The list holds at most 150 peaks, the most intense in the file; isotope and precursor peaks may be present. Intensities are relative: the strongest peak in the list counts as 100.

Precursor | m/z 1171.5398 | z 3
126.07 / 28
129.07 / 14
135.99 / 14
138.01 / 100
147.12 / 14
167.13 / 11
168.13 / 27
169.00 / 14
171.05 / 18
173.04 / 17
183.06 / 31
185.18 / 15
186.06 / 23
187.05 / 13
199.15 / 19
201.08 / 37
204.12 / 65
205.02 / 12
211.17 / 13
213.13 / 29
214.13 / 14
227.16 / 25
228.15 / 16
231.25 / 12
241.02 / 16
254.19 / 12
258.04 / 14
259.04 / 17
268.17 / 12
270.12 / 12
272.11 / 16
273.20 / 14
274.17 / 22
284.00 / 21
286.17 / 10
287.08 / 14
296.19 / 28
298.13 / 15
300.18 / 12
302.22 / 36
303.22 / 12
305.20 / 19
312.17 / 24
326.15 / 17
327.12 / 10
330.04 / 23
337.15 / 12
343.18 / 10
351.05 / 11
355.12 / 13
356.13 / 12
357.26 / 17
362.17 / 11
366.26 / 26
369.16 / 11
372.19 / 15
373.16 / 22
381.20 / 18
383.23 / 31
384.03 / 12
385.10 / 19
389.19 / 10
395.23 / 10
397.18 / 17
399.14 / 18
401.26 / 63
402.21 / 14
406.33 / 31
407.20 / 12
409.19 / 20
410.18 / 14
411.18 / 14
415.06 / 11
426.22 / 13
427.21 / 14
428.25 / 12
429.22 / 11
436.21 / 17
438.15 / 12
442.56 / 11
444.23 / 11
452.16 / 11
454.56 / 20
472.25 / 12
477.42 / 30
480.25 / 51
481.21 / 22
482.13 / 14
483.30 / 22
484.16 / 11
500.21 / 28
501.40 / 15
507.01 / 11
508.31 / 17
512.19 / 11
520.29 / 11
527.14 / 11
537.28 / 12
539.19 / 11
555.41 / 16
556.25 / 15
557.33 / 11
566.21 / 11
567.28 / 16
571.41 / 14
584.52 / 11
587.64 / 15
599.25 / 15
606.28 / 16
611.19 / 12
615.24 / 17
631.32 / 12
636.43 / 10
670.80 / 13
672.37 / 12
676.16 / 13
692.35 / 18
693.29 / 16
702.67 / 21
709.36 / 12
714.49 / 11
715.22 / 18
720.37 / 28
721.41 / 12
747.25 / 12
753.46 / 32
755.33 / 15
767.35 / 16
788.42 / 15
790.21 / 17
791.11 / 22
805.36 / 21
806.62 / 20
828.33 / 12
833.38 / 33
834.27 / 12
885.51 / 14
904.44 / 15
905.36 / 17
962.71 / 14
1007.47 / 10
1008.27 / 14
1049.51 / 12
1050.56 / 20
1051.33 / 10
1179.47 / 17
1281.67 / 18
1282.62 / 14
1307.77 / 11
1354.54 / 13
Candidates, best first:
* VTEAVVATMPEGLT[+79.9663]PDLVQEACESELNEATGTK: more likely than not, 70%
* VTEAVVATMPEGLTPDLVQEACES[+79.9663]ELNEATGTK: less likely, 15%
* VTEAVVAT[+79.9663]MPEGLTPDLVQEACESELNEATGTK: less likely, 10%
The site of the modification is ambiguous.
Organism: Mus musculus
Measured neutral mass: 3511.598 Da
Fragment matches, assuming the first: [(147.12, "y1"), (183.06, "b2-H2O"), (201.08, "b2"), (302.22, "a3"), (305.20, "y3"), (330.04, "b3"), (383.23, "b4-H2O"), (401.26, "b4"), (402.21, "b4 M+1"), (406.33, "y4"), (407.20, "y4 M+1"), (477.42, "y5"), (500.21, "b5"), (599.25, "b6"), (606.28, "y6"), (720.37, "y7"), (721.41, "y7 M+1"), (753.46, "b8-H2O"), (833.38, "y8"), (834.27, "y8 M+1"), (1049.51, "y10"), (1281.67, "y12"), (1282.62, "y12 M+1")]

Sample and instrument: The sample is from Mus musculus. The instrument used was Orbitrap Fusion Lumos. Fragment tolerance: 0.5 m/z.